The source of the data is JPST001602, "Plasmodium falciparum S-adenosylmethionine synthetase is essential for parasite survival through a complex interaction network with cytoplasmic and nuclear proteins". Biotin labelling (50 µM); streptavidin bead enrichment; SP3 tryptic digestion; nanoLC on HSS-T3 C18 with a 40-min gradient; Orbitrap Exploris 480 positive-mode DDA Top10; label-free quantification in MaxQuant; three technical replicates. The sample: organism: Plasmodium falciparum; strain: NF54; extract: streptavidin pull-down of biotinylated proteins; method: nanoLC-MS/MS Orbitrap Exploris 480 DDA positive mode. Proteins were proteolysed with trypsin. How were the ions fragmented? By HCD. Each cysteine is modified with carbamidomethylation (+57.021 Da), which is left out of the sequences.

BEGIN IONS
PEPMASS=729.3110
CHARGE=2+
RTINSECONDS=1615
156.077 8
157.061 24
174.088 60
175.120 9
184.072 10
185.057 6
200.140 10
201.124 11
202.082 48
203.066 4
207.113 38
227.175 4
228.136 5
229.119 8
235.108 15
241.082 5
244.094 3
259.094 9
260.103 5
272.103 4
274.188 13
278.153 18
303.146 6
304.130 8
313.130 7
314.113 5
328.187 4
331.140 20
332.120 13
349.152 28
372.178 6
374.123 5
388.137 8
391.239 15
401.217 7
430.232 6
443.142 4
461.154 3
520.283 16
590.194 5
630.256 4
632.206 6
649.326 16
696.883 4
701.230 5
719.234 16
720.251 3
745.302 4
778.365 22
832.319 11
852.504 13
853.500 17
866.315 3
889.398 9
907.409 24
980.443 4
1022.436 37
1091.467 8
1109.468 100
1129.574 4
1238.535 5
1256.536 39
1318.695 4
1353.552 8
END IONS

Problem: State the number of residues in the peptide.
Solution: 12 residues in total.

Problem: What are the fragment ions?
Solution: y2 = 278.153, y3 = 391.239, y4 = 520.283, y5 = 649.326, y6 = 778.365, y7 = 907.409, y8 = 1022.436, y9 = 1109.468, y10 = 1256.536, b2 = 202.082, b3 = 349.152, y7-H2O = 889.398, y9-H2O = 1091.467, y10-H2O = 1238.535, b2-H2O = 184.072, b2-NH3 = 185.057, b3-H2O = 331.140, a2 = 174.088, int. SD = 203.066, int. SF-CO = 207.113, int. SF = 235.108, int. EE-H2O = 241.082, int. EE = 259.094, int. EEL = 372.178, int. DEE = 374.123, int. EEE = 388.137, int. SDEE = 461.154

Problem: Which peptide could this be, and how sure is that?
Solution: NSFSDEEEELMK
Chance of being right: 99%
Runners-up: none

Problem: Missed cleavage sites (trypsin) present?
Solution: None were missed.